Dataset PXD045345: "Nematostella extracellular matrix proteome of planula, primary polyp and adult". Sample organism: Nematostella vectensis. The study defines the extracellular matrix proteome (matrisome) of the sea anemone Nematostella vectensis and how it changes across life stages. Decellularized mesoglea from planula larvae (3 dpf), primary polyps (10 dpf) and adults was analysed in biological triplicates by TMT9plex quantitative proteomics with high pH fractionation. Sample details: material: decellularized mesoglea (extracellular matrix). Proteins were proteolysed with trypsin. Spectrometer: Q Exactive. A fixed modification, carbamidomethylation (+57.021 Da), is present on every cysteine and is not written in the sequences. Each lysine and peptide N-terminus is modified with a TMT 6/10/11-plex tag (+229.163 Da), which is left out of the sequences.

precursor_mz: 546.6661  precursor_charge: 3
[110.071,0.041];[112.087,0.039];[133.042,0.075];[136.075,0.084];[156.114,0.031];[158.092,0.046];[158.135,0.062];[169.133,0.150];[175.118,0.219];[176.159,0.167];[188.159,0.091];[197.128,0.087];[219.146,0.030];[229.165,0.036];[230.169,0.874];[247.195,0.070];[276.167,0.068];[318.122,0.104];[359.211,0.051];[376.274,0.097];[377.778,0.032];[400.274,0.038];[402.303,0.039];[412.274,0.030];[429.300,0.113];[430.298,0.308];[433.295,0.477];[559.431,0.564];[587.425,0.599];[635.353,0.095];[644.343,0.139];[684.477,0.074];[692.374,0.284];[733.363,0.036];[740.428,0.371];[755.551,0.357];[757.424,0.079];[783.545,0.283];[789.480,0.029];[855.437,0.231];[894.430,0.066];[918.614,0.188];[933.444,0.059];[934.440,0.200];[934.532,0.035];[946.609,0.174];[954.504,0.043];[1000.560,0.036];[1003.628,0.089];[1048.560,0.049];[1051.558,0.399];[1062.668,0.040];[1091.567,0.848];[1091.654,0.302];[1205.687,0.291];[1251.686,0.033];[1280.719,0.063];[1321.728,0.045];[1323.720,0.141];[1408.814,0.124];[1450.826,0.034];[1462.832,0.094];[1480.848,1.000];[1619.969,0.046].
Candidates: {"KPVYGSDGK": "99%"}
Modified residues: only the fixed ones
Elemental formula: C66[13C]12H127N14[15N]3O20
Theoretical neutral mass: 1636.9757 Da
Precursor error: +0.5 ppm
Matched intensity: 47%
Cleavages seen: 7 of 8
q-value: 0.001
Cleavage: one end was not made by the enzyme
Order not shown by the fragments: S6-D7
What each peak is: 136.075: imm(Y) | 230.169: cleaved tag | 376.274: y1 | 433.295: y2 | 559.431: a1 | 587.425: b1 | 635.353: y4 | 684.477: b2 | 692.374: y5 | 755.551: a3 | 783.545: b3 | 855.437: y6 | 918.614: a4 | 946.609: b4 | 954.504: y7 | 1003.628: b5 | 1051.558: y8 | 1205.687: b7